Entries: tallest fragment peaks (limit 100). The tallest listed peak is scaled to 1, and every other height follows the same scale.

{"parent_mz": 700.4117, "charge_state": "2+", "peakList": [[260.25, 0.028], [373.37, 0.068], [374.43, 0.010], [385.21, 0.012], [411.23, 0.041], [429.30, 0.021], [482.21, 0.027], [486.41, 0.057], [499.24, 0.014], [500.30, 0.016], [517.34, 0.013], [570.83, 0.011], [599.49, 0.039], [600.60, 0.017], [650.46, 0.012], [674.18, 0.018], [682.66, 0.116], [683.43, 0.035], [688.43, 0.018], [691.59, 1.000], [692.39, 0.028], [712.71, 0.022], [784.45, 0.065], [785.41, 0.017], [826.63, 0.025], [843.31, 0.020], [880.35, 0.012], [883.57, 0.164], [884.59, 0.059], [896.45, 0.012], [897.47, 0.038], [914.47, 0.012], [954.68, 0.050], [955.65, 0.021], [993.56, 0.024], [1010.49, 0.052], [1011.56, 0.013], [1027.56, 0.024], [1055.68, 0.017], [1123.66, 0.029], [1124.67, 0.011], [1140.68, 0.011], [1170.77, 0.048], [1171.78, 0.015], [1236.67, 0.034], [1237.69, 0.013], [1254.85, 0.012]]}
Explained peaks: precursor-H2O^2+ (691.59), y8 (883.57), y3 (373.37), b8-NH3 (784.45), y8 isotope (884.59), y4 (486.41), b10-NH3 (1010.49), y9 (954.68), y11 (1170.77), y5 (599.49), b9-NH3 (897.47), b12-NH3 (1236.67), b11-NH3 (1123.66), y2 (260.25), y7 (826.63), b10 (1027.56), y6 (712.71), b4-NH3 (429.30), y9 isotope (955.65), b8-NH3 isotope (785.41), y5 isotope (600.60), y11 isotope (1171.78), b10-NH3 isotope (1011.56), b12-NH3 isotope (1237.69), b9 (914.47), b11-NH3 isotope (1124.67), b11 (1140.68), y3 isotope (374.43)
Interpretation: QTDTAGNILIIIK, 0.99
PTMs: none
Elemental formula: C62H110N16O20
Error: +0.4 ppm
Backbone bonds with an ion: 9 of 12
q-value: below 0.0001
Measured neutral mass: 1398.809 Da
Residues whose order the peaks leave open: Q1-T2, D3-T4, I12-K13

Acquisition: The study's record names Bathymodiolus thermophilus and Bathymodiolus azoricus. Digest: trypsin. Low-resolution MS/MS; allow 0.5 m/z on fragment masses.